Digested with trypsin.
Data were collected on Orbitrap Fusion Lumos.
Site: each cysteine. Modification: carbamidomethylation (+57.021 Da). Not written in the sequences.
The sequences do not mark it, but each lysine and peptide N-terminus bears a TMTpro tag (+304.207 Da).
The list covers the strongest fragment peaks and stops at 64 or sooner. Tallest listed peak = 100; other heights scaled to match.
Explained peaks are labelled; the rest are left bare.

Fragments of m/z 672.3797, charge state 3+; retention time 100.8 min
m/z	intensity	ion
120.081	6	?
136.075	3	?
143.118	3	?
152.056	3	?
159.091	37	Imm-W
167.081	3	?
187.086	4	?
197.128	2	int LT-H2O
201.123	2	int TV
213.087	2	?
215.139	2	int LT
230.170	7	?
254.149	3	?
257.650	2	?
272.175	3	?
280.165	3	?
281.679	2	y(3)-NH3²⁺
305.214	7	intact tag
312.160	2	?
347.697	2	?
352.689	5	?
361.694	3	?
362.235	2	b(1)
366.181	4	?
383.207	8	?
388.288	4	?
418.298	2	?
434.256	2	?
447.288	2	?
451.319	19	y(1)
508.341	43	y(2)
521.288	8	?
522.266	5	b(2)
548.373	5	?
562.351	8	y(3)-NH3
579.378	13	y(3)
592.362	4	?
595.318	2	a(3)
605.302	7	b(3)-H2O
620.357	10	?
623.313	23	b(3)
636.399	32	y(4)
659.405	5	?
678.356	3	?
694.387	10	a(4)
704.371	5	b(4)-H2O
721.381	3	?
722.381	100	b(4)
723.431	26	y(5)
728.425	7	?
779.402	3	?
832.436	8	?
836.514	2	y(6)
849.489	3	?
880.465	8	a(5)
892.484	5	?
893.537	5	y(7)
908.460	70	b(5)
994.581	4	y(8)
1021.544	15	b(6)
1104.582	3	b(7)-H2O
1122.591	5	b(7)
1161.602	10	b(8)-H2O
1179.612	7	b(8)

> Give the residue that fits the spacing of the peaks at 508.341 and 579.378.
The interval measures 71.037 and matches alanine (A), residue mass 71.037.

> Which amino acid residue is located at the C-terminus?
Lysine, written K.

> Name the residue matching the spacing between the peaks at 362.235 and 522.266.
Subtraction gives 160.031, which matches the residue mass of cysteine (C) with carbamidomethylation (160.031).

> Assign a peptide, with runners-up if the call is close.
#1 GCTVWLTGLSGAGK | confident, 99%

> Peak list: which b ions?
b1, b2, b3, b4, b5, b6, b7 and b8.

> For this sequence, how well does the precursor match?
Calculated m/z 672.3795 implies an error of +0.3 ppm.